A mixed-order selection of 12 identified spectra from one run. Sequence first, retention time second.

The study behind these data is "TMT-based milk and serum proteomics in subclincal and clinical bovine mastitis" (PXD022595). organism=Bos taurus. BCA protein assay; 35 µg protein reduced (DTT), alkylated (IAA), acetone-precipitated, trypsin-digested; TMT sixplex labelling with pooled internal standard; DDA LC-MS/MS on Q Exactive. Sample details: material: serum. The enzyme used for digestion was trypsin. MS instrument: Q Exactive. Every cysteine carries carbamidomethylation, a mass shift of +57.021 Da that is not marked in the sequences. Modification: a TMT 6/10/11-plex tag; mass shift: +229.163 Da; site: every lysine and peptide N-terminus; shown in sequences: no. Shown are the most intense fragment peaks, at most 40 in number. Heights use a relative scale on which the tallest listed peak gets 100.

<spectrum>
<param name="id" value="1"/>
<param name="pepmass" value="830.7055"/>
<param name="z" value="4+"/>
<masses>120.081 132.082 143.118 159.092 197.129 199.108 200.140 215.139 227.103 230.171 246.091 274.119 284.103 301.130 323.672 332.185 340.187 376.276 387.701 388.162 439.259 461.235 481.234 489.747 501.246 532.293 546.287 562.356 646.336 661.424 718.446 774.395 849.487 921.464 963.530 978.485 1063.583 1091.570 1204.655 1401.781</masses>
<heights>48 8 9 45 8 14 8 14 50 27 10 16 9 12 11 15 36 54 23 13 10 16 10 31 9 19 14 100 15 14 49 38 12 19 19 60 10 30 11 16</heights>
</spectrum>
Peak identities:
| m/z | ion |
|---|---|
| 376.28 | y1 |
| 562.36 | y2 |
| 661.42 | y3 |
| 718.45 | y4 |
| 849.49 | y5 |
| 963.53 | y6 |
| 1401.78 | y10 |
| 532.29 | b3 |
| 646.34 | b4 |
| 774.40 | b5 |
| 921.46 | b6 |
| 978.49 | b7 |
| 1091.57 | b8 |
| 1204.66 | b9 |
| 197.13 | LT-H2O internal |
| 199.11 | PE-CO internal |
| 215.14 | LT internal |
| 227.10 | PE internal |
| 246.09 | NM internal |
| 274.12 | SW internal |
| 301.13 | WN internal |
| 340.19 | IPE internal |
| 388.16 | SWN internal |
| 439.26 | PELV internal |
| 501.25 | LSWN internal |
| 120.08 | imm F |
| 159.09 | imm W |
| 230.17 | intact tag |
Assignment: SSQNQFGILTLSWNIPELVNMGVWK
Confidence in the match: near certain
Competing matches: none found
Recorded at 125.6 min

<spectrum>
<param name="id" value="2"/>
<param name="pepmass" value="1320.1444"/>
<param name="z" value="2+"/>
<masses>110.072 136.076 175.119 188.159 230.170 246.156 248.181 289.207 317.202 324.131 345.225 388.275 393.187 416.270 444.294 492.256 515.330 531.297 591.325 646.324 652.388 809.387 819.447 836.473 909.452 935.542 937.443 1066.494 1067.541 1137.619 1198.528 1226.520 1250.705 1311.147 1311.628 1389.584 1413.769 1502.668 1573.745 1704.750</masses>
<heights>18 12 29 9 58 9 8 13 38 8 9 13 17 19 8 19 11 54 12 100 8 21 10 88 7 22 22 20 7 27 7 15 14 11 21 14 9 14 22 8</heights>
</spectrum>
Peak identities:
| m/z | ion |
|---|---|
| 175.12 | y1 |
| 246.16 | y2 |
| 345.23 | y3 |
| 444.29 | y4 |
| 515.33 | y5 |
| 652.39 | y6 |
| 836.47 | y8 |
| 935.54 | y9 |
| 1137.62 | y11 |
| 1250.71 | y12 |
| 1413.77 | y13 |
| 317.20 | b1 |
| 416.27 | b2 |
| 531.30 | b3 |
| 646.32 | b4 |
| 809.39 | b5 |
| 937.44 | b6 |
| 1066.49 | b7 |
| 1226.52 | b8 |
| 1389.58 | b9 |
| 1502.67 | b10 |
| 1704.75 | b12 |
| 819.45 | y8-NH3 |
| 289.21 | a1 |
| 388.28 | a2 |
| 909.45 | a6 |
| 1198.53 | a8 |
| 1311.15 | parent-H2O++ |
| 1311.63 | parent-NH3++ |
| 393.19 | PSHA internal |
| 492.26 | PSHAV internal |
| 591.33 | PSHAVV internal |
| 110.07 | imm H |
| 136.08 | imm Y |
| 230.17 | intact tag |
Assignment: SVDDYQECYLAMVPSHAVVAR
Confidence in the match: near certain
Competing matches: none found
Recorded at 82.2 min

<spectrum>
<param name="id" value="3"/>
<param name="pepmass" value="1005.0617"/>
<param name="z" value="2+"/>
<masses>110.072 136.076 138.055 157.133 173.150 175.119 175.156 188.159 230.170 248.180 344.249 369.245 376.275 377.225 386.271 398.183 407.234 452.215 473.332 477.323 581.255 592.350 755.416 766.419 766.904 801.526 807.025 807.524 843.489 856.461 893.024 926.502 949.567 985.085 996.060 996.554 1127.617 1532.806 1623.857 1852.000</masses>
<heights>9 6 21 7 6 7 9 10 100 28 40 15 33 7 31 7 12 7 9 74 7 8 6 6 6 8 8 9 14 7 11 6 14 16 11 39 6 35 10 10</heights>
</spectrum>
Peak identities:
| m/z | ion |
|---|---|
| 376.28 | y1 |
| 477.32 | y2 |
| 592.35 | y3 |
| 755.42 | y4 |
| 856.46 | y5 |
| 1127.62 | y8 |
| 1623.86 | y12 |
| 386.27 | b1 |
| 1532.81 | b11 |
| 766.90 | b11++ |
| 766.42 | b4-NH3 |
| 996.06 | parent-H2O++ |
| 996.55 | parent-NH3++ |
| 398.18 | PWN internal |
| 136.08 | imm Y |
| 230.17 | intact tag |
Assignment: RPWNVASLTYDTK
Confidence in the match: near certain
Competing matches: none found
Recorded at 76.5 min

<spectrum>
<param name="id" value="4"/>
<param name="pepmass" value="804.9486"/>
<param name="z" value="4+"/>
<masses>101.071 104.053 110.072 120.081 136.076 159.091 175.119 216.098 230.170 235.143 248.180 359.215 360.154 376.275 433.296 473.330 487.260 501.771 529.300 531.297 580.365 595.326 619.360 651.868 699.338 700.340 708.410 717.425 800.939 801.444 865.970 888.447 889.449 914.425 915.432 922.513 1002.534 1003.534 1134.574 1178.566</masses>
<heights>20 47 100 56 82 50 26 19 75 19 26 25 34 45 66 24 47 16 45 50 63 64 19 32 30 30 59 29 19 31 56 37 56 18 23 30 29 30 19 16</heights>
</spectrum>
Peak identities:
| m/z | ion |
|---|---|
| 376.28 | y1 |
| 433.30 | y2 |
| 580.37 | y3 |
| 717.43 | y4 |
| 359.22 | y4++ |
| 531.30 | b3 |
| 595.33 | b7++ |
| 651.87 | b8++ |
| 708.41 | b9++ |
| 801.44 | b10++ |
| 865.97 | b11++ |
| 922.51 | b12++ |
| 529.30 | b6-NH3++ |
| 216.10 | SQ internal |
| 101.07 | imm Q |
| 110.07 | imm H |
| 120.08 | imm F |
| 159.09 | imm W |
| 230.17 | intact tag |
Assignment: SVDGKEDLIWELLSQAQEHFGK
Confidence in the match: very likely
Competing matches: none found
Recorded at 110.0 min

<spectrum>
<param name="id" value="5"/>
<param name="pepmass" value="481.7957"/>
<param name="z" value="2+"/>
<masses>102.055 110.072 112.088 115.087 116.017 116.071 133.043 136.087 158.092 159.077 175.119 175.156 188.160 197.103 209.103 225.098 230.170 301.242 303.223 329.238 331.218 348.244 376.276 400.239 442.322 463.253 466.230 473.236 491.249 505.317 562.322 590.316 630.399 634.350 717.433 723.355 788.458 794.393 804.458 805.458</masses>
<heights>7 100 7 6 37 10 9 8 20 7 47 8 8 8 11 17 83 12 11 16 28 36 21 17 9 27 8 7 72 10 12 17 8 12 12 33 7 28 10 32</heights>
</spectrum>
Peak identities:
| m/z | ion |
|---|---|
| 175.12 | y1 |
| 634.35 | y6 |
| 329.24 | b1 |
| 442.32 | b2 |
| 630.40 | b4 |
| 717.43 | b5 |
| 158.09 | y1-NH3 |
| 301.24 | a1 |
| 112.09 | imm R-NH3 |
| 230.17 | intact tag |
Assignment: VLTSSAR
Confidence in the match: near certain
Competing matches: none found
Recorded at 50.2 min

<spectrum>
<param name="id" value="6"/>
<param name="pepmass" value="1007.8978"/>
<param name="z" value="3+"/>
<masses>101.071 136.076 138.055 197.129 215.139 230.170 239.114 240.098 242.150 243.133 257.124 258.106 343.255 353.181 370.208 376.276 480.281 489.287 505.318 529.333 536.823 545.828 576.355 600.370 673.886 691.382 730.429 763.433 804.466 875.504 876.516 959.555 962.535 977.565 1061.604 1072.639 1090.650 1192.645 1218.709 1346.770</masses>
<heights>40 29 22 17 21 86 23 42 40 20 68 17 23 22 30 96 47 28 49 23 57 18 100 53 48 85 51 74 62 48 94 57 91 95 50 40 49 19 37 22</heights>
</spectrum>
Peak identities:
| m/z | ion |
|---|---|
| 376.28 | y1 |
| 505.32 | y2 |
| 576.36 | y3 |
| 691.38 | y4 |
| 804.47 | y5 |
| 875.50 | y6 |
| 962.54 | y7 |
| 1061.60 | y8 |
| 1192.65 | y9 |
| 343.26 | b1 |
| 529.33 | b2 |
| 600.37 | b3 |
| 763.43 | b4 |
| 876.52 | b5 |
| 977.57 | b6 |
| 1090.65 | b7 |
| 1218.71 | b8 |
| 1346.77 | b9 |
| 959.56 | b6-H2O |
| 1072.64 | b7-H2O |
| 197.13 | LT-H2O internal |
| 215.14 | LT internal |
| 240.10 | EQ-H2O internal |
| 242.15 | IQ internal |
| 243.13 | LE internal |
| 257.12 | QQ internal |
| 258.11 | EQ internal |
| 370.21 | IQQ internal |
| 101.07 | imm Q |
| 136.08 | imm Y |
| 230.17 | intact tag |
Assignment: LWAYLTIQQLLEQMVSALDAEK
Confidence in the match: near certain
Competing matches: none found
Recorded at 139.8 min

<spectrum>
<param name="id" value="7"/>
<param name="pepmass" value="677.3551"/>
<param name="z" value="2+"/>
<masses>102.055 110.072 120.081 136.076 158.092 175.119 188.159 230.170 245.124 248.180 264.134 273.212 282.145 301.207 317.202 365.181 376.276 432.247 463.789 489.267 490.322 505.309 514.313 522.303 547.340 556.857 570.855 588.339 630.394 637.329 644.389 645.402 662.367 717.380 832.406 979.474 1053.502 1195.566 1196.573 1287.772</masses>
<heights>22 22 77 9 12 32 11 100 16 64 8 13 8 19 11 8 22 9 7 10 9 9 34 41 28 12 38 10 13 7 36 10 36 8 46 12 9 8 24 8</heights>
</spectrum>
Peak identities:
| m/z | ion |
|---|---|
| 175.12 | y1 |
| 522.30 | y4 |
| 637.33 | y5 |
| 1053.50 | y9 |
| 301.21 | b1 |
| 432.25 | b2 |
| 489.27 | b3 |
| 588.34 | b4 |
| 717.38 | b5 |
| 832.41 | b6 |
| 979.47 | b7 |
| 158.09 | y1-NH3 |
| 245.12 | y2-NH3 |
| 273.21 | a1 |
| 102.06 | imm E |
| 120.08 | imm F |
| 230.17 | intact tag |
Assignment: AMGVEDFISR
Confidence in the match: near certain
Competing matches: none found
Recorded at 81.2 min

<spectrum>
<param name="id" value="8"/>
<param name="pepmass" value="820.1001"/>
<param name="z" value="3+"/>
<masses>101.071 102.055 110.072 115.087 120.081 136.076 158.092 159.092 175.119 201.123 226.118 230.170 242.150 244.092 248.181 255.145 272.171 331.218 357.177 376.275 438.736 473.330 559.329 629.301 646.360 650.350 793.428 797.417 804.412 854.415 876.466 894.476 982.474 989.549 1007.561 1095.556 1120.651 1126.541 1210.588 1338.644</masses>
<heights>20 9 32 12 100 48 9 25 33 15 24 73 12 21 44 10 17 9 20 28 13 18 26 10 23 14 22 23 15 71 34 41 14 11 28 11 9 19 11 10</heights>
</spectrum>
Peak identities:
| m/z | ion |
|---|---|
| 175.12 | y1 |
| 629.30 | y4 |
| 854.42 | y6 |
| 982.47 | y7 |
| 1095.56 | y8 |
| 1210.59 | y9 |
| 1338.64 | y10 |
| 331.22 | b1 |
| 559.33 | b3 |
| 646.36 | b4 |
| 793.43 | b5 |
| 894.48 | b6 |
| 1007.56 | b7 |
| 1120.65 | b8 |
| 158.09 | y1-NH3 |
| 876.47 | b6-H2O |
| 989.55 | b7-H2O |
| 226.12 | QP internal |
| 242.15 | IQ internal |
| 244.09 | QD internal |
| 357.18 | IQD internal |
| 101.07 | imm Q |
| 120.08 | imm F |
| 136.08 | imm Y |
| 230.17 | intact tag |
Assignment: TLDSFTIIQDLQPQYQYR
Confidence in the match: near certain
Competing matches: none found
Recorded at 102.2 min

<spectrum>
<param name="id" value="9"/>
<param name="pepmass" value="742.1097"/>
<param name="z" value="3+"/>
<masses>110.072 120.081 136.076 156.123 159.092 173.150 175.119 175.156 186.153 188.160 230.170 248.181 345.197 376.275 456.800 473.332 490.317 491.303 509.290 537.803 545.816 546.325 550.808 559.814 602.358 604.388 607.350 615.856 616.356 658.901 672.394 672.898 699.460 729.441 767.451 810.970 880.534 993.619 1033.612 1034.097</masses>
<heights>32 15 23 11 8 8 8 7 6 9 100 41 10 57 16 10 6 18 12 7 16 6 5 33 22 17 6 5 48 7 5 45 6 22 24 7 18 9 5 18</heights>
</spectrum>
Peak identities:
| m/z | ion |
|---|---|
| 376.28 | y1 |
| 491.30 | y2 |
| 604.39 | y3 |
| 767.45 | y4 |
| 880.53 | y5 |
| 993.62 | y6 |
| 345.20 | b1 |
| 509.29 | b5++ |
| 559.81 | b6++ |
| 616.36 | b7++ |
| 672.90 | b8++ |
| 729.44 | b9++ |
| 810.97 | b10++ |
| 550.81 | b6-H2O++ |
| 607.35 | b7-H2O++ |
| 136.08 | imm Y |
| 230.17 | intact tag |
Assignment: DSNKNTLIIYLDK
Confidence in the match: near certain
Competing matches: none found
Recorded at 83.0 min

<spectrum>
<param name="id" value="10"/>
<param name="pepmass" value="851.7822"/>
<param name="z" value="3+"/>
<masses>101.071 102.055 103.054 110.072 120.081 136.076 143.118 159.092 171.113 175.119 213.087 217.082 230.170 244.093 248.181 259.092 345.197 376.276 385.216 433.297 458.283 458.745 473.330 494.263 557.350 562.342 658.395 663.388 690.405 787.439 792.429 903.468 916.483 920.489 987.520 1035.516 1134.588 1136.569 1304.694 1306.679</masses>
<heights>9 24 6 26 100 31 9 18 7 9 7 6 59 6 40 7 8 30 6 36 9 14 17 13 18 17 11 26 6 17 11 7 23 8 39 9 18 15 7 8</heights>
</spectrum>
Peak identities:
| m/z | ion |
|---|---|
| 376.28 | y1 |
| 433.30 | y2 |
| 562.34 | y3 |
| 663.39 | y4 |
| 792.43 | y5 |
| 920.49 | y6 |
| 1035.52 | y7 |
| 1136.57 | y8 |
| 1306.68 | y10 |
| 345.20 | b1 |
| 458.28 | b2 |
| 557.35 | b3 |
| 658.40 | b4 |
| 787.44 | b5 |
| 916.48 | b6 |
| 987.52 | b7 |
| 1134.59 | b8 |
| 1304.69 | b10 |
| 903.47 | y6-NH3 |
| 143.12 | LG-CO internal |
| 171.11 | LG internal |
| 217.08 | TD internal |
| 244.09 | DQ internal |
| 259.09 | EE internal |
| 101.07 | imm Q |
| 102.06 | imm E |
| 120.08 | imm F |
| 230.17 | intact tag |
Assignment: DLVTEEAFLGITDQETEGK
Confidence in the match: near certain
Competing matches: none found
Recorded at 98.8 min

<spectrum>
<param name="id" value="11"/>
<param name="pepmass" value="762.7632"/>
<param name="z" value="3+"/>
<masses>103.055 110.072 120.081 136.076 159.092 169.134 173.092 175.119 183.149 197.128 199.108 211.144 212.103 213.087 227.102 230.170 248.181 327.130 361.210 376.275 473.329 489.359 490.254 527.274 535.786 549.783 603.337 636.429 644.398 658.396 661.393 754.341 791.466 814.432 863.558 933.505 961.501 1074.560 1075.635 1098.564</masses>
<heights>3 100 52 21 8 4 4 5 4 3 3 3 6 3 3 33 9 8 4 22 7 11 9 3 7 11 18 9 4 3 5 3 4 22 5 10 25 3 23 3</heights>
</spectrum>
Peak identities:
| m/z | ion |
|---|---|
| 376.28 | y1 |
| 489.36 | y2 |
| 636.43 | y3 |
| 863.56 | y5 |
| 1075.64 | y7 |
| 361.21 | b1 |
| 490.25 | b2 |
| 603.34 | b3 |
| 814.43 | b5 |
| 961.50 | b6 |
| 1098.56 | b7 |
| 549.78 | b7++ |
| 933.51 | a6 |
| 183.15 | LP-CO internal |
| 211.14 | LP internal |
| 212.10 | PN internal |
| 213.09 | PD internal |
| 327.13 | PDN internal |
| 110.07 | imm H |
| 120.08 | imm F |
| 230.17 | intact tag |
Assignment: MELPNFHIPDNLFLK
Confidence in the match: near certain
Competing matches: none found
Recorded at 104.1 min

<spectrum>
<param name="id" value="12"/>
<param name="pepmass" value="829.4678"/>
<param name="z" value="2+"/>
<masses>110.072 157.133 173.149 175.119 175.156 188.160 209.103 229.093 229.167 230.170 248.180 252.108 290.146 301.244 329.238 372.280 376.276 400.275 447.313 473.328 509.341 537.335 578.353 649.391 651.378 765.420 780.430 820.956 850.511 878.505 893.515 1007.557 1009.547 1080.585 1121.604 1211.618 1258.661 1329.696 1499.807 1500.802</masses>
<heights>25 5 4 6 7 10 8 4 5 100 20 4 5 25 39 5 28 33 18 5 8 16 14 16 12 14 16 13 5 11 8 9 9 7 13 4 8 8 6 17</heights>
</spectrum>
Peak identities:
| m/z | ion |
|---|---|
| 376.28 | y1 |
| 447.31 | y2 |
| 578.35 | y3 |
| 649.39 | y4 |
| 780.43 | y5 |
| 893.52 | y6 |
| 1007.56 | y7 |
| 1121.60 | y8 |
| 1258.66 | y9 |
| 1329.70 | y10 |
| 329.24 | b1 |
| 400.28 | b2 |
| 537.34 | b3 |
| 651.38 | b4 |
| 765.42 | b5 |
| 878.51 | b6 |
| 1009.55 | b7 |
| 1080.59 | b8 |
| 1211.62 | b9 |
| 301.24 | a1 |
| 372.28 | a2 |
| 509.34 | a3 |
| 850.51 | a6 |
| 820.96 | parent-NH3++ |
| 209.10 | AH internal |
| 229.09 | NN internal |
| 252.11 | HN internal |
| 110.07 | imm H |
| 230.17 | intact tag |
Assignment: VAHNNLMAMAK
Confidence in the match: near certain
Competing matches: none found
Recorded at 64.9 min